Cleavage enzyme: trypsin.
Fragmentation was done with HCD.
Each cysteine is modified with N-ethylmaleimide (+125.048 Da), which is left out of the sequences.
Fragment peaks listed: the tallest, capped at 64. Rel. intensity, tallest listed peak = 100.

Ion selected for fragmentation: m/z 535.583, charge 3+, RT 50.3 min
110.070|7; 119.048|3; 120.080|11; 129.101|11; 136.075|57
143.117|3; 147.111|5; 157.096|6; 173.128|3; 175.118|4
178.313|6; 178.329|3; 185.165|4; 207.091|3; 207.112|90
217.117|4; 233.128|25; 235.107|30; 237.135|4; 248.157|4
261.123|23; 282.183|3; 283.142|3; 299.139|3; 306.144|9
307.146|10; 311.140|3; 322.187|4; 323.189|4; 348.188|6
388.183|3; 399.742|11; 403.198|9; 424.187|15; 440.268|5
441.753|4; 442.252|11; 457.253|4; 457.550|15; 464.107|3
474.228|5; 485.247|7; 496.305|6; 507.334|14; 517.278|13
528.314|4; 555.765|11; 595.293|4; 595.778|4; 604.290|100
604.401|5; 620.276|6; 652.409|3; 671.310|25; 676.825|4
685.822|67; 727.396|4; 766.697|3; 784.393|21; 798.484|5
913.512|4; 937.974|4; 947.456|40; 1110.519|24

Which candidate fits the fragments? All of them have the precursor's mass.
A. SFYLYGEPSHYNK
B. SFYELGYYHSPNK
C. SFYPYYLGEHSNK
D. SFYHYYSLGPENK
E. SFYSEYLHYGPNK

Result: C, SFYPYYLGEHSNK. Match counts for b and y ions: 4 for A, 4 for B, 12 for C, 4 for D and 4 for E.

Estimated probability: 99%
Interpreted peaks: 110.070 imm(H) | 120.080 imm(F) | 129.101 y1-18 | 136.075 imm(Y) | 147.111 y1 | 207.112 a2 | 233.128 internal-YP-28 | 235.107 b2 | 261.123 internal-YP | 283.142 internal-FY-28 | 311.140 internal-FY | 348.188 y3 | 403.198 y10^3+ | 424.187 internal-YPY | 457.550 y11^3+ | 474.228 y8^2+ | 485.247 y4 | 555.765 y9^2+ | 595.778 y10-17^2+ | 604.290 y10^2+ | 620.276 b10-18^2+ | 671.310 y6 | 685.822 y11^2+ | 784.393 y7 | 947.456 y8 | 1110.519 y9